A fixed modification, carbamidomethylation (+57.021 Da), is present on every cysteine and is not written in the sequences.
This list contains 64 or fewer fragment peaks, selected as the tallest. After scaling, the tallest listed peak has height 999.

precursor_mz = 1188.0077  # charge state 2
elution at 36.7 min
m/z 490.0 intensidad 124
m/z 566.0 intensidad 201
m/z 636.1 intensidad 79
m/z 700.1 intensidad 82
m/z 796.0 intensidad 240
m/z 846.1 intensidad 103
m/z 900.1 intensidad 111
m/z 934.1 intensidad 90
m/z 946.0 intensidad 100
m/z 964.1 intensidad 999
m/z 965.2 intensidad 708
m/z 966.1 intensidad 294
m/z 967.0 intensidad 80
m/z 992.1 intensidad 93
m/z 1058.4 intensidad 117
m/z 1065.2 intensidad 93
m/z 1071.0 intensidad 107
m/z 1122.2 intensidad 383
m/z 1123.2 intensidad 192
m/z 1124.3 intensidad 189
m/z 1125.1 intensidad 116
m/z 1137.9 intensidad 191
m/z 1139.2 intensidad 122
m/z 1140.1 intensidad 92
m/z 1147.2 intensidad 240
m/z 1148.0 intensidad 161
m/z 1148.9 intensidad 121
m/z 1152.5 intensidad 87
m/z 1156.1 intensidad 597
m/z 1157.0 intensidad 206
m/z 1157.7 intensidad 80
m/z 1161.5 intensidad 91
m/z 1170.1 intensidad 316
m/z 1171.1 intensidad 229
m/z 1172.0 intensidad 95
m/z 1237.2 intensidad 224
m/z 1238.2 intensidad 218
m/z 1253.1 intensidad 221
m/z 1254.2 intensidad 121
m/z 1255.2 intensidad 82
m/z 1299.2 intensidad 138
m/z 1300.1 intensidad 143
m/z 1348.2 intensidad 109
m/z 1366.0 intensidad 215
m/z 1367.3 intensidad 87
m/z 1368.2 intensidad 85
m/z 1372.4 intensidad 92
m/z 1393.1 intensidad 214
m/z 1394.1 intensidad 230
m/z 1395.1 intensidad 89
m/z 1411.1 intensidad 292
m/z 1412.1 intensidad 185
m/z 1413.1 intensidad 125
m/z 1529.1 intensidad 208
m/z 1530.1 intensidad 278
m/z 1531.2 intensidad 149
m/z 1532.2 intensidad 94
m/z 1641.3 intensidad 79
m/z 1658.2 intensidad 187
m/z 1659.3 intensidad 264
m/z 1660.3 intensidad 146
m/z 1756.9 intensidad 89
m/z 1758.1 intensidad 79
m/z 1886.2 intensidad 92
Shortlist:
- M[+15.9949]LNDGAVEYEDGTPATESQM[+15.9949]GK | 99%
PTMs: oxidation on M1 and oxidation on M20
Intensity explained: 35%
Bonds covered: 8 of 21
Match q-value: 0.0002
Labelled peaks:
- 566.0: y5
- 796.0: y7
- 964.1: y9
- 1065.2: y10
- 1122.2: y11
- 1237.2: y12
- 490.0: b4
- 846.1: b8
- 1253.1: b11
- 1641.3: y15-NH3
- 700.1: b7-NH3
- 992.1: b9-NH3
- 965.2: y9 M+1
- 1123.2: y11 M+1
- 1238.2: y12 M+1
- 1254.2: b11 M+1

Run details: Proteins were proteolysed with trypsin. Fragmentation: CID. Fragments were measured at unit resolution, so match them within 0.5 m/z.